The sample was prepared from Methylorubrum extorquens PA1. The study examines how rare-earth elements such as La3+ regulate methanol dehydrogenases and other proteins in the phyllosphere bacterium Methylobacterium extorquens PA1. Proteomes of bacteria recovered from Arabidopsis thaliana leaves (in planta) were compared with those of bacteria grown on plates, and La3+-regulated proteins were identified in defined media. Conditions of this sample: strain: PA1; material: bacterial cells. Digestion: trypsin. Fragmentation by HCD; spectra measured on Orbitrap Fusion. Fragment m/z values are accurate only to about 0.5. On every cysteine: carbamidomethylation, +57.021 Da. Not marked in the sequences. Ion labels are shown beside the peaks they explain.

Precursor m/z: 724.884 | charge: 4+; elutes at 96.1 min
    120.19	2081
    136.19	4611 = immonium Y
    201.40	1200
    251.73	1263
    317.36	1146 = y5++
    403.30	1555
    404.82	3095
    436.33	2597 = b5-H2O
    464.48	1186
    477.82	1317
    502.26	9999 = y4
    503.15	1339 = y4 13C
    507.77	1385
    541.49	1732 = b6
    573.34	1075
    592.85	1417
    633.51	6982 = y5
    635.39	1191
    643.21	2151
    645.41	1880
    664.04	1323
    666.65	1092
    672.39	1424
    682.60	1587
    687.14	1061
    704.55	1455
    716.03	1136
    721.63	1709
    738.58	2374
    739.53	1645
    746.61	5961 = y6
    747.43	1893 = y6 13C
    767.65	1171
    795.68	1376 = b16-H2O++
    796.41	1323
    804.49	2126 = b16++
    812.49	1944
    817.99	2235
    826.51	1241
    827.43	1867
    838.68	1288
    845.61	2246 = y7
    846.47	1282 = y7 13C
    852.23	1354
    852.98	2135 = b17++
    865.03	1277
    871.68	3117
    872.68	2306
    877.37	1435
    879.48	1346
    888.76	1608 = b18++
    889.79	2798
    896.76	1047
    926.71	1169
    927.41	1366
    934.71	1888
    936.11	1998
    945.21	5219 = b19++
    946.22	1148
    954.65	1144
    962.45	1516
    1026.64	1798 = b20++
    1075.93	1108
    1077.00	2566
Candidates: {"LADPGSPTLIQDRDGAPALYVLMPMRV": "confident"}
Elemental formula: C128H210N34O38S2
Monoisotopic mass: 2895.4987 Da
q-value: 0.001
Order not fixed by the main ion series: L1-S6, P7-A16, P24-V27